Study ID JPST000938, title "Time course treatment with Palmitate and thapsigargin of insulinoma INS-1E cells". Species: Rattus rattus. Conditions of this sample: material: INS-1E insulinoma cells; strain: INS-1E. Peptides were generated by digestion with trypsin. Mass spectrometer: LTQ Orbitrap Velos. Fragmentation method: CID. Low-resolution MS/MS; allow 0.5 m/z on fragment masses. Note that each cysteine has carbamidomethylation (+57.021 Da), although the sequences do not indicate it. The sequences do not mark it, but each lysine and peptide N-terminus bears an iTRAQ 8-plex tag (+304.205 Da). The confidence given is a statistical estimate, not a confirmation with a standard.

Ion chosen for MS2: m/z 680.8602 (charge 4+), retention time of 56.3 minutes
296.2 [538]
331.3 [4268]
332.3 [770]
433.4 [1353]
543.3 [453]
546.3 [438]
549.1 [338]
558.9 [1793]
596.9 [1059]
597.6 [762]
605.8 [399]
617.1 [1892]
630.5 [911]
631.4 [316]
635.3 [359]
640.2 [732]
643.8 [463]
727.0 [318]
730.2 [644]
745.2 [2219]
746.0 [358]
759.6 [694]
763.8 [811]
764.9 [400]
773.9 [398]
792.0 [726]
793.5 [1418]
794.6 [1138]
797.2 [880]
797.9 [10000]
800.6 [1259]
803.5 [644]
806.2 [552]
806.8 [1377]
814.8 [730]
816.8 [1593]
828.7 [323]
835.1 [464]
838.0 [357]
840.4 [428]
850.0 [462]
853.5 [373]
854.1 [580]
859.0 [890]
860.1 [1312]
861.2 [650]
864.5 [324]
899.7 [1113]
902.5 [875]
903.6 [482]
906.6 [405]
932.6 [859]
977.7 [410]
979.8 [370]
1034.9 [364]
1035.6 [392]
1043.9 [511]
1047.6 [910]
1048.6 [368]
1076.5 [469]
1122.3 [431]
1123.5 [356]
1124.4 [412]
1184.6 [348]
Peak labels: 331.3 is y3, 543.3 is y5, 630.5 is y6, 793.5 is y7, 906.6 is y8, 977.7 is y9, 617.1 is y11++, 759.6 is y14++, 558.9 is y15+++, 763.8 is y20+++, 433.4 is b1, 546.3 is b2, 803.5 is b4, 932.6 is b5, 1047.6 is b6, 745.2 is b10++, 816.8 is b19+++, 631.4 is y6 iso1, 1048.6 is b6 iso1
Leading candidate: QLQEEDRGIDRVAIYSPDGVR (0.99)
Mods: only the fixed ones; Matched intensity: 37%; Backbone bonds with an ion: 14 of 20; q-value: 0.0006